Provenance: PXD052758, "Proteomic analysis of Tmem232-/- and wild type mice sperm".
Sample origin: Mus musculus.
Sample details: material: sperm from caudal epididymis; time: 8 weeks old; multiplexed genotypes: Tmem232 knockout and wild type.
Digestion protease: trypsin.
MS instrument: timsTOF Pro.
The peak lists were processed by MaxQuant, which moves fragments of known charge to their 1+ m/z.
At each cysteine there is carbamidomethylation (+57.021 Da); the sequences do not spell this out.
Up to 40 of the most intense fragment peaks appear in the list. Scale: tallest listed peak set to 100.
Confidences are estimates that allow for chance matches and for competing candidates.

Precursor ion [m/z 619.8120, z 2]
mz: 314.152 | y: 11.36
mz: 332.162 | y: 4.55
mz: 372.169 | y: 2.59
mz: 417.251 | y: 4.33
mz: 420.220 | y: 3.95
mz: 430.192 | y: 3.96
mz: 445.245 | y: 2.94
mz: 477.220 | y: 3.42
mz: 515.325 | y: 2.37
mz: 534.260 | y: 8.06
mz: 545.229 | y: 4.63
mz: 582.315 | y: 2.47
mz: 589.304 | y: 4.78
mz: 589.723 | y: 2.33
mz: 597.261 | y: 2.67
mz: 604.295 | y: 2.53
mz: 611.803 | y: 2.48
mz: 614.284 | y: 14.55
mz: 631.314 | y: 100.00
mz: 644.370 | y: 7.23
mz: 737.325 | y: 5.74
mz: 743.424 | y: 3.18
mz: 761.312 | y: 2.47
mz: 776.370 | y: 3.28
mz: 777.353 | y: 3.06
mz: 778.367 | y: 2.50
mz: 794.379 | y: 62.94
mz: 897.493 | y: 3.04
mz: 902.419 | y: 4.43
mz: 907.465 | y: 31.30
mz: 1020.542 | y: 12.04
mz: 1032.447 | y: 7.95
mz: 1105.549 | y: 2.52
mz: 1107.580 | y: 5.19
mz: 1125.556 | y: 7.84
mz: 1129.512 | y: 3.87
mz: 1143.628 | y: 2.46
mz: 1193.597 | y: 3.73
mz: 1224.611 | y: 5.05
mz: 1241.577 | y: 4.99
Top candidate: MSLLYPNSTGR (prob. 99%)
Formula: C53H87N15O17S
Theoretical neutral mass: 1237.6125 Da
Mass error: -2.5 ppm
Share of listed intensity explained: 73%
Bonds covered: 7 of 10
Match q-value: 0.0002
Protein match: Peroxiredoxin-6 (Prdx6b, Q8BG37)
Residues: 145-155
Observed mass: 1237.609 Da
Order not fixed by the main ion series: S8-R11
Assigned peaks: b3-H2O (314.15); b3 (332.16); a4 (417.25); y4 (420.22); b4 (445.25); y5 (534.26); y6-NH3 (614.28); y6 (631.31); y7-H2O (776.37); y7-NH3 (777.35); y7 (794.38); y8 (907.47); y9 (1020.54); y10 (1107.58)